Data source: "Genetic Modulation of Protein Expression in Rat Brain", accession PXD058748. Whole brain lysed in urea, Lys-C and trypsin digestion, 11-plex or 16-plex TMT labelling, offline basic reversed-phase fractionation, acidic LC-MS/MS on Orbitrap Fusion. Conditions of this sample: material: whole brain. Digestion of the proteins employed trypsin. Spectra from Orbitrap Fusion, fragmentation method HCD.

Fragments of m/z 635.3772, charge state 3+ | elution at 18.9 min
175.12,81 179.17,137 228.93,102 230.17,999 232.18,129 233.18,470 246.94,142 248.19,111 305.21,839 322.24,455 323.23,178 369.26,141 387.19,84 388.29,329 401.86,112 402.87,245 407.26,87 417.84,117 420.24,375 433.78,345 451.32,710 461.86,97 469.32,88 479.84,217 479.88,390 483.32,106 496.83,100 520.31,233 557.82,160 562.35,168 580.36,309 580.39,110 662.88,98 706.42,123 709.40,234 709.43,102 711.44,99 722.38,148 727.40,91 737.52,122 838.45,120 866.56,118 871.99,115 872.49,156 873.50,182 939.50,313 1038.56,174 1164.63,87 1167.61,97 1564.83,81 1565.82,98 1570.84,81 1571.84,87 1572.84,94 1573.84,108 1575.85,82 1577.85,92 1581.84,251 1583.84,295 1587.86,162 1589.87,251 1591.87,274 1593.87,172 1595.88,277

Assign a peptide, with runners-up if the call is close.
(tmtpro)-K(tmtpro)EVTEEEK(tmtpro)
Probability correct: 99%

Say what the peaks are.
intact tag at 305.21 | y1 at 451.32 | b2++ at 433.78 | y5 at 939.50 | y2 at 580.36 | y3 at 709.40 | y6 at 1038.56 | y2-H2O at 562.35 | b1++ at 369.26 | b1 at 737.52 | y4 at 838.45 | b2 at 866.56 | b3++ at 483.32 | b6++ at 662.88 | y7 at 1167.61 | b7++ at 727.40

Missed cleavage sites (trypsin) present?
The missed-cleavage count is 1, with no cut after K1.

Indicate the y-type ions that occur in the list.
y1, y2, y3, y4, y5, y6 and y7.